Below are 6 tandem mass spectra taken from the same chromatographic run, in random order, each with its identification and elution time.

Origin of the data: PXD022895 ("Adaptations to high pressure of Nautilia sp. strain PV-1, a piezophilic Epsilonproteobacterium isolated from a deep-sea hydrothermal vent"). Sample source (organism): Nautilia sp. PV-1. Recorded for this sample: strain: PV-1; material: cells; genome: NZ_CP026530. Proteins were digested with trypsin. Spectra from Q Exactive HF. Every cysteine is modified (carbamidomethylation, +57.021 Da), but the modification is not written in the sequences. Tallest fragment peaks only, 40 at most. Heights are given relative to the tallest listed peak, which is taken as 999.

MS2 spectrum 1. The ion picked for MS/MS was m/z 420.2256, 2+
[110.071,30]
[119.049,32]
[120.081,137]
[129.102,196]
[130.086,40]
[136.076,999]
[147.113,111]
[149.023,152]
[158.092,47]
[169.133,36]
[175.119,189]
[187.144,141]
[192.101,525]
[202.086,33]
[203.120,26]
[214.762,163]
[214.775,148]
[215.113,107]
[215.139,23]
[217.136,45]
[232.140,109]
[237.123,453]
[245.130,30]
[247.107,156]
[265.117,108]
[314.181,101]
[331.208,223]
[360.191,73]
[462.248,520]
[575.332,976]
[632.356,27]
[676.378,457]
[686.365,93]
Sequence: YTLMVGR
Confidence: 99%
Alternative assignments: none close
Assigned peaks: 175.119 y1, 232.140 y2, 331.208 y3, 462.248 y4, 575.332 y5, 676.378 y6, 265.117 b2, 158.092 y1-NH3, 215.113 y2-NH3, 314.181 y3-NH3, 247.107 b2-H2O, 360.191 b3-H2O, 237.123 a2, 187.144 int. TL-CO, 215.139 int. TL, 217.136 int. LM-CO, 245.130 int. LM, 136.076 immonium Y
Eluted at 69.8 min

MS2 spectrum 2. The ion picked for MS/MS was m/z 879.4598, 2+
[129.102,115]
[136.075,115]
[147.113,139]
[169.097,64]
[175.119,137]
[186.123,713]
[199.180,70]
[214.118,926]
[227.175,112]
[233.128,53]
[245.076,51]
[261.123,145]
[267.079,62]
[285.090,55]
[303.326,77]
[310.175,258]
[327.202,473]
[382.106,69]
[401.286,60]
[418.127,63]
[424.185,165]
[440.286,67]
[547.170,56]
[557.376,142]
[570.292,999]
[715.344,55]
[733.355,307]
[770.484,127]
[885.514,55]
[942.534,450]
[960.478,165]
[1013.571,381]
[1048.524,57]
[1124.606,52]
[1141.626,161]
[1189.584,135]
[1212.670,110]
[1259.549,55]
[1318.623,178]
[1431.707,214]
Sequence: NVILETQNIYPYYK
Confidence: 99%
Alternative assignments: none close
Assigned peaks: 147.113 y1, 310.175 y2, 570.292 y4, 733.355 y5, 960.478 y7, 1189.584 y9, 1318.623 y10, 1431.707 y11, 214.118 b2, 327.202 b3, 440.286 b4, 129.102 y1-H2O, 186.123 a2, 199.180 int. IL-CO, 227.175 int. IL, 233.128 int. YP-CO, 261.123 int. YP, 424.185 int. YPY, 136.075 immonium Y
Eluted at 123.4 min

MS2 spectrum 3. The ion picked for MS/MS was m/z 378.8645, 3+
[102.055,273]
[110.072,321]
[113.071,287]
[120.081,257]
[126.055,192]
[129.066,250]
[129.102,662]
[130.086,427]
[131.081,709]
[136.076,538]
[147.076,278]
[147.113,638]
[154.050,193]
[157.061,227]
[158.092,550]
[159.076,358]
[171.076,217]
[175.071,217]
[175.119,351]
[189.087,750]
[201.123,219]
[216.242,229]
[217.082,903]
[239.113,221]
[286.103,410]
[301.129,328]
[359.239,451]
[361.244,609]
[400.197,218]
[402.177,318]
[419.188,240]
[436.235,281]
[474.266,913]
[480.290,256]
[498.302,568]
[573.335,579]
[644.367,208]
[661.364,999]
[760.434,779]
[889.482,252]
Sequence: ASSEVYHTLK
Confidence: 99%
Alternative assignments: none close
Assigned peaks: 147.113 y1, 361.244 y3, 498.302 y4, 661.364 y5, 760.434 y6, 889.482 y7, 159.076 b2, 129.102 y1-H2O, 130.086 y1-NH3, 480.290 y4-H2O, 436.235 y7-H2O++, 131.081 a2, 147.076 int. SS-CO, 157.061 int. SS-H2O, 175.071 int. SS, 189.087 int. SE-CO, 217.082 int. SE, 239.113 int. HT, 301.129 int. YH, 400.197 int. VYH, 402.177 int. YHT, 102.055 immonium E, 110.072 immonium H, 136.076 immonium Y
Eluted at 39.1 min

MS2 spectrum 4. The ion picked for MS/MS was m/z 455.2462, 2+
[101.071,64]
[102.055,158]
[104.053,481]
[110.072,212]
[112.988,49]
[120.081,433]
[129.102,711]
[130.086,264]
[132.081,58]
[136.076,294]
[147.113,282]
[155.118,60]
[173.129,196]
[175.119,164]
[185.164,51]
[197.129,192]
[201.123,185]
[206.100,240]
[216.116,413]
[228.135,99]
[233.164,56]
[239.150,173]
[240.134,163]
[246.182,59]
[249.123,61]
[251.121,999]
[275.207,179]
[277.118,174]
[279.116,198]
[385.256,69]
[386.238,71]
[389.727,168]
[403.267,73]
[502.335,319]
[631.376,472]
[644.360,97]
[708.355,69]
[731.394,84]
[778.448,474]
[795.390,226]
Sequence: MFEVQKK
Confidence: 99%
Alternative assignments: none close
Assigned peaks: 147.113 y1, 275.207 y2, 403.267 y3, 502.335 y4, 631.376 y5, 778.448 y6, 389.727 y6++, 279.116 b2, 129.102 y1-H2O, 130.086 y1-NH3, 385.256 y3-H2O, 386.238 y3-NH3, 251.121 a2, 228.135 int. VQ, 249.123 int. FE-CO, 277.118 int. FE, 101.071 immonium Q, 102.055 immonium E, 104.053 immonium M, 120.081 immonium F
Eluted at 38.6 min

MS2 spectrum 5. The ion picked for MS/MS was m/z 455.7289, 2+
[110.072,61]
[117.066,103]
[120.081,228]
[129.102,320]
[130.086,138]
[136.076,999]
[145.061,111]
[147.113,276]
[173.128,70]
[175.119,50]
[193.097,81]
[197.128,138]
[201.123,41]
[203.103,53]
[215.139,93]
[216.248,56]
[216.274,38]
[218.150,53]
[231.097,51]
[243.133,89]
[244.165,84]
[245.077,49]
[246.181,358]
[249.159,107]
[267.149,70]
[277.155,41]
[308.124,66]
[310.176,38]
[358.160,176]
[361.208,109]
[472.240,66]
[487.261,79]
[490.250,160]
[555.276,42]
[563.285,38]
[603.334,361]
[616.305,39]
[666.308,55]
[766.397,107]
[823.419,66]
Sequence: SGYLEDVK
Confidence: 99%
Alternative assignments: none close
Assigned peaks: 147.113 y1, 246.181 y2, 361.208 y3, 490.250 y4, 603.334 y5, 766.397 y6, 823.419 y7, 145.061 b2, 308.124 b3, 129.102 y1-H2O, 130.086 y1-NH3, 472.240 y4-H2O, 117.066 a2, 215.139 int. LE-CO, 243.133 int. LE, 245.077 int. ED, 249.159 int. YL-CO, 277.155 int. YL, 358.160 int. LED, 136.076 immonium Y
Eluted at 54.1 min

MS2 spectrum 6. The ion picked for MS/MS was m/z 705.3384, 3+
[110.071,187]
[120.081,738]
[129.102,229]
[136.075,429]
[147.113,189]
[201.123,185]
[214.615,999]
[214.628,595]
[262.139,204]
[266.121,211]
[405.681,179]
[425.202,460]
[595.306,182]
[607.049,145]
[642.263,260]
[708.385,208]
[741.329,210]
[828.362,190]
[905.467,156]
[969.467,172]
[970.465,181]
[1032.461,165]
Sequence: HTQM[+15.9949]QVSFGINM[+15.9949]LGIYDK
Confidence: 99%
Alternative assignments: none close
Assigned peaks: 147.113 y1, 262.139 y2, 425.202 y3, 595.306 y5, 708.385 y6, 969.467 y8, 642.263 b5, 741.329 b6, 828.362 b7, 1032.461 b9, 129.102 y1-H2O, 905.467 y8-CH4SO, 405.681 b7-H2O++, 110.071 immonium H, 120.081 immonium F, 136.075 immonium Y, 970.465 y8 isotope
Eluted at 120.5 min